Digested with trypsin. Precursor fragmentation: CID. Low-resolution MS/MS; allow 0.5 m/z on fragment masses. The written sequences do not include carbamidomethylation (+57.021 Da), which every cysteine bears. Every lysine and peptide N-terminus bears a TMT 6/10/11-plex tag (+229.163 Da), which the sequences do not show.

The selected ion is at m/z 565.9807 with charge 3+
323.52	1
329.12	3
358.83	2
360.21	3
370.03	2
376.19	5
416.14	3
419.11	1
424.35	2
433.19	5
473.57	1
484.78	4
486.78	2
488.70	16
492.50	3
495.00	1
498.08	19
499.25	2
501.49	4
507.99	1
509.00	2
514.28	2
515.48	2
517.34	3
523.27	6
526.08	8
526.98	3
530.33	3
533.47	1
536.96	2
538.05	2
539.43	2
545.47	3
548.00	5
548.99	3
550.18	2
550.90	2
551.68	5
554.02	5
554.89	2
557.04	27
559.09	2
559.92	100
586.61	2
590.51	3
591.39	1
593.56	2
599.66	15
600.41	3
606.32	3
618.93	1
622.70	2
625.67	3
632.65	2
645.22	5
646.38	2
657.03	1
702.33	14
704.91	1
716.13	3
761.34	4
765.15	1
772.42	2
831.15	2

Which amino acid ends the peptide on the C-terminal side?
R = arginine.

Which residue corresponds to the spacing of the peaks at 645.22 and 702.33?
The residue mass of glycine (G) is 57.02, which matches the gap of 57.11.

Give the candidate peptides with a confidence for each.
VYASGGTEGFPLLR, very strong

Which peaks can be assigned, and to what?
645.22 [y5], 702.33 [y6 +G], 416.14 [y7++ +E], 329.12 [b1 +V], 599.66 [b10++], 488.70 [b8-H2O++], 498.08 [y4 or b8++], 559.92 [parent-H2O+++], 646.38 [y5 isotope]

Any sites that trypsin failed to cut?
No missed cleavages.

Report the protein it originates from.
AP-4 complex accessory subunit RUSC1 (Rusc1, Q8BG26), residues 732 to 745.

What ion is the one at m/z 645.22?
The m/z 645.22 peak is y5, meaning the last 5 residues (FPLLR), charge 1+.

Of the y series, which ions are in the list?
y5, y6 and y7.